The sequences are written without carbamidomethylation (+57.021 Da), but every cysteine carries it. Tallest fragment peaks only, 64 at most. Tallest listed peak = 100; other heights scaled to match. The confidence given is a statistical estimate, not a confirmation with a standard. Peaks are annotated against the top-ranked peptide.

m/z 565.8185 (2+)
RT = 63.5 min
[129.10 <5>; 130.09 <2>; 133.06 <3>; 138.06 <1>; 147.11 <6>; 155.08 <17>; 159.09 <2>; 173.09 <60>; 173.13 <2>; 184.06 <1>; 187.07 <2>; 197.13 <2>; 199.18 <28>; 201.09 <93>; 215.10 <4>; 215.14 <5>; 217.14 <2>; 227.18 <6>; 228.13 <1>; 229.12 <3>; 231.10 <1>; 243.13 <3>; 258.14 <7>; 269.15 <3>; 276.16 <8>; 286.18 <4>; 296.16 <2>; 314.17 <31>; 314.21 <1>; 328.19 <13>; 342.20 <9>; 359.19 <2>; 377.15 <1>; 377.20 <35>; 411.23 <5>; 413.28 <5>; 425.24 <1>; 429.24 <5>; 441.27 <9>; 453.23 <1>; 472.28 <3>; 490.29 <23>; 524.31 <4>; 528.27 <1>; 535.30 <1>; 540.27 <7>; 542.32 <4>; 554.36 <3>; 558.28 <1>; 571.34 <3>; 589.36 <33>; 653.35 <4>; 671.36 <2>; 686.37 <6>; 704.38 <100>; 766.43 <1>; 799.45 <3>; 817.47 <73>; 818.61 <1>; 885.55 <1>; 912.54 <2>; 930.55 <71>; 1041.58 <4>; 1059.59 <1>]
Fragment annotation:
| m/z | ion |
|---|---|
| 147.11 | y1 +K |
| 276.16 | y2 +E |
| 377.20 | y3 +T |
| 490.29 | y4 +L |
| 589.36 | y5 +V |
| 704.38 | y6 +D |
| 817.47 | y7 +I |
| 930.55 | y8 +L |
| 1059.59 | y9 +E |
| 201.09 | b2 +AE |
| 314.17 | b3 +L |
| 129.10 | y1-H2O |
| 130.09 | y1-NH3 |
| 258.14 | y2-H2O |
| 359.19 | y3-H2O |
| 472.28 | y4-H2O |
| 571.34 | y5-H2O |
| 686.37 | y6-H2O |
| 799.45 | y7-H2O |
| 912.54 | y8-H2O |
| 1041.58 | y9-H2O |
| 296.16 | b3-H2O |
| 173.09 | a2 |
| 286.18 | a3 |
| 197.13 | int LT-H2O |
| 199.18 | int LI-CO |
| 215.10 | int DV |
| 215.14 | int LT |
| 227.18 | int LI |
| 229.12 | int ID |
| 231.10 | int TE |
| 243.13 | int EL |
| 314.21 | int VLT |
| 328.19 | int IDV |
| 342.20 | int LID |
| 429.24 | int DVLT |
| 441.27 | int LIDV |
Assignment: AELIDVLTEK - 99%
Molecular formula: C50H87N11O18
Theoretical neutral mass: 1129.6231 Da
Share of listed intensity explained: 90%
Backbone bonds with an ion: 9 of 9
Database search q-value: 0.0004
Measured neutral mass: 1129.622 Da
Order taken from the database: none

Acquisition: Peptides were produced with trypsin as the protease. Acquisition: HCD on Q Exactive.